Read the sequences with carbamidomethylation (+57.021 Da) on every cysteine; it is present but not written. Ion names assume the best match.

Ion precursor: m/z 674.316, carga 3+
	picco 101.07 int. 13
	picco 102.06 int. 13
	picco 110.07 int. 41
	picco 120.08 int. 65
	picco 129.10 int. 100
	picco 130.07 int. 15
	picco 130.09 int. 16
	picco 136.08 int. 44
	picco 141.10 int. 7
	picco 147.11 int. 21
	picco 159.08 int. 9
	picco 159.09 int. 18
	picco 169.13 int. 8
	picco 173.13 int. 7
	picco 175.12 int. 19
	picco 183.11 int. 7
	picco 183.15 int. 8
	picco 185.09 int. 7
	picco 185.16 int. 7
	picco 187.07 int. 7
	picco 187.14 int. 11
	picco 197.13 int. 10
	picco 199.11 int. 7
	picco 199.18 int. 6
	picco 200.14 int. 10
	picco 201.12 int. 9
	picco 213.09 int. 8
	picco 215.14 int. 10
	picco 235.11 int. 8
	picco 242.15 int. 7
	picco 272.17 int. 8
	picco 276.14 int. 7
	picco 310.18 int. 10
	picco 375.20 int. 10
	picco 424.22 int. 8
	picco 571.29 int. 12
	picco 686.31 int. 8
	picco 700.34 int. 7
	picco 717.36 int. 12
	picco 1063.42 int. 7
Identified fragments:
147.11,y1
310.18,y2
424.22,y3
571.29,y4
686.31,y5
1063.42,y8
276.14,b2
375.20,b3
717.36,b6
129.10,y1-H2O
130.09,y1-NH3
700.34,b6-NH3
101.07,immonium Q
102.06,immonium E
120.08,immonium F
136.08,immonium Y
Ranked matches:
  M(ox)KVVENLQDDFDFNYK	secure, 99%
Modifications: oxidation on M1
Backbone bonds with an ion: 9 of 15
From protein: Signal transducer and activator of transcription 3 (STAT3, P40763)
Residues: 162-177
Residues the ladder does not order: M1-K2, V4-N6, L7-Q8, D9-F11

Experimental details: Sample species: Homo sapiens. Proteolysis was carried out with trypsin. Fragmentation by HCD.